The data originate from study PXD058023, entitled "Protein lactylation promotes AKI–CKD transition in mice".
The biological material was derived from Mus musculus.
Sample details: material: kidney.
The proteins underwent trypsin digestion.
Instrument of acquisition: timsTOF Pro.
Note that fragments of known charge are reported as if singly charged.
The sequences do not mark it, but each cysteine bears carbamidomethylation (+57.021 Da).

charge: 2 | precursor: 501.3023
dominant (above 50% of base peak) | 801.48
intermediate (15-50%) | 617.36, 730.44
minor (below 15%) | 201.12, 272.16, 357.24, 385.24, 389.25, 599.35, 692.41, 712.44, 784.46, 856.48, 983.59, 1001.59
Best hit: SLALDLK[+86.0368]R (confidence 90%)
Molecular formula: C44H80N12O14
Theoretical neutral mass: 1000.5917 Da
Precursor error: -1.6 ppm
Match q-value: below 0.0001
Residues whose order the peaks leave open: S1-L2, D5-L6, K7-R8
Annotated peaks: 801.48 = y6; 730.44 = y5; 617.36 = y4; 1001.59 = prec; 272.16 = b3; 385.24 = b4; 389.25 = y2; 201.12 = b2; 599.35 = y4-H2O; 784.46 = y6-NH3